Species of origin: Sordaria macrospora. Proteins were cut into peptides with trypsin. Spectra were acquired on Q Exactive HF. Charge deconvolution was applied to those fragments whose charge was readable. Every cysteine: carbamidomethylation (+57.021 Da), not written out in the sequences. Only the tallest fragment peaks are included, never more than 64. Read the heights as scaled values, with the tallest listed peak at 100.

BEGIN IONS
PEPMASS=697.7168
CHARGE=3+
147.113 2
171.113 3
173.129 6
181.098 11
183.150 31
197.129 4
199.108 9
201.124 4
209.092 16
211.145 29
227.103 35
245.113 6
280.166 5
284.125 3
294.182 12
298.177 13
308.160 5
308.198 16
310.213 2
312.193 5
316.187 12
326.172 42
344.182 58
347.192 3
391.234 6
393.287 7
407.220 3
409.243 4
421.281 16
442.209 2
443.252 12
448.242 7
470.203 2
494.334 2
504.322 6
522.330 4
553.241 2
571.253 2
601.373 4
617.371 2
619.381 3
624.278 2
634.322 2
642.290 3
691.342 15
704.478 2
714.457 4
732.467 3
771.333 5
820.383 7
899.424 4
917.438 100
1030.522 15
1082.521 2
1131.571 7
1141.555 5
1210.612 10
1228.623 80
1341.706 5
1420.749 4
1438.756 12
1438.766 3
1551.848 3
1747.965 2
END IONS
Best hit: (ac)-TTVVPLPLPTLPEGWTAEK
Confidence in the match: 99%
PTMs: acetylation on the N-terminus
Elemental formula: C98H155N21O29
Calculated mass: 2090.1300 Da
Mass error: -0.7 ppm
Matched intensity: 86%
Cleavages seen: 16 of 18
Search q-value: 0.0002
Protein match: J domain-containing protein (SMACR_01211, A0A8S8ZQ27)
Protein positions: 2-20
Organism: Sordaria macrospora
Neutral mass: 2090.129 Da
Assignments: 147.113 (y1) | 171.113 (int PT-28) | 173.129 (int TV-28) | 181.098 (int PT-18) | 183.150 (int PL-28) | 197.129 (int VP) | 199.108 (int PT) | 201.124 (int TV) | 211.145 (int PL) | 227.103 (b2-18) | 245.113 (b2) | 284.125 (int PEG) | 294.182 (int LPT-18) | 308.198 (int PLP) | 310.213 (int VPL) | 312.193 (int LPT) | 316.187 (a3) | 326.172 (b3-18) | 344.182 (b3) | 347.192 (y3) | 409.243 (int PLPT) | 421.281 (int PLPL) | 443.252 (b4) | 448.242 (y4) | 470.203 (int PEGW) | 522.330 (int PLPTL) | 571.253 (int PEGWT) | 619.381 (int PLPLPT) | 634.322 (y5) | 642.290 (int PEGWTA) | 691.342 (y6) | 820.383 (y7) | 899.424 (y8-18) | 917.438 (y8) | 1030.522 (y9) | 1131.571 (y10) | 1210.612 (y11-18) | 1228.623 (y11) | 1341.706 (y12) | 1420.749 (y13-18) | 1438.756 (y13) | 1551.848 (y14) | 1747.965 (y16)